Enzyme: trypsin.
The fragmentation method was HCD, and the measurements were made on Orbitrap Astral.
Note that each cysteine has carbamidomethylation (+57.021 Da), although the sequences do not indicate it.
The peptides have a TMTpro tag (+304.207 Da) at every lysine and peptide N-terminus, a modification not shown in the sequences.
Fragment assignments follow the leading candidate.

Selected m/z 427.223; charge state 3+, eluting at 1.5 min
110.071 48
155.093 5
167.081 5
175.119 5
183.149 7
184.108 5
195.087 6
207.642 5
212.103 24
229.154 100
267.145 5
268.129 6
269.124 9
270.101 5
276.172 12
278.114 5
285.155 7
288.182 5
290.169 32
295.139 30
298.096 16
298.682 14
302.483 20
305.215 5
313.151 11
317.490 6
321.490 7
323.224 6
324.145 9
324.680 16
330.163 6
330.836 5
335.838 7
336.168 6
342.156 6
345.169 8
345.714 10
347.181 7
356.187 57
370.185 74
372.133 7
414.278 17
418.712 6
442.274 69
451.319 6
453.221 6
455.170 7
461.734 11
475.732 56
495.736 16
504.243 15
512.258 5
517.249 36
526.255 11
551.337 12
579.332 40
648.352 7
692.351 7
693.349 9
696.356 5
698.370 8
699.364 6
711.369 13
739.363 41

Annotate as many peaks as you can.
229.154 (y2 +PI), 442.274 (b1 +H), 579.332 (b2 +H), 290.169 (b2 2+), 739.363 (b3 +C), 370.185 (b3 2+), 418.712 (b4 2+ +P), 475.732 (b5 2+ +N), 526.255 (b6 2+ +T), 517.249 (b6-H2O 2+), 414.278 (a1), 551.337 (a2), 711.369 (a3), 184.108 (internal PN-CO), 212.103 (internal PN), 270.101 (internal HC-CO), 295.139 (internal PNT-H2O), 298.096 (internal HC), 313.151 (internal PNT), 372.133 (internal CPN), 110.071 (imm H), 305.215 (intact tag)

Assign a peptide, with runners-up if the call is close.
HHCPNTPI - fairly confident